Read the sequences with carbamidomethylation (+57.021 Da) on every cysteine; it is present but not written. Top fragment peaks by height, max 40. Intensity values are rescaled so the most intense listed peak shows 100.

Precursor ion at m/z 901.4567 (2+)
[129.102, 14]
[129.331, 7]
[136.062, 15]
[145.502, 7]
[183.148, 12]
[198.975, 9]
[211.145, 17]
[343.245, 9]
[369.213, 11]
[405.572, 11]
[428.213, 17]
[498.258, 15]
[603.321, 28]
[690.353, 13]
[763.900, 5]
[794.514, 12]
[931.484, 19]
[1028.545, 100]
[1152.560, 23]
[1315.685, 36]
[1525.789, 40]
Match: FEPLSAEPGALSPLMDK
Probability: 90%
PTMs: none
Molecular formula: C81H128N18O26S
Calculated monoisotopic mass: 1800.8968 Da
Precursor error: +1.1 ppm
Explained intensity: 64%
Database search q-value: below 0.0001
Neutral mass: 1800.899 Da
Stretches of unproven order: F1-E2, P3-E7, G9-L11, P13-K17
Assigned peaks:
| m/z | ion |
|---|---|
| 129.102 | y(1)-H2O |
| 183.148 | PL-CO internal |
| 211.145 | PL internal |
| 369.213 | PLSA internal |
| 498.258 | PLSAE internal |
| 603.321 | y(5) |
| 690.353 | y(6) |
| 931.484 | y(9) |
| 1028.545 | y(10) |
| 1525.789 | y(15) |

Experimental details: Material from Salmonella enterica subsp. enterica serovar Typhimurium str. 14028S was analysed. Conditions of this sample: strain: 14028s (NCTC 12023); genotype: wild type; material: whole cell lysate; treatment: growth temperature 20 °C; medium: LB medium. Enzymatic digestion was performed using trypsin. Which instrument? Q Exactive.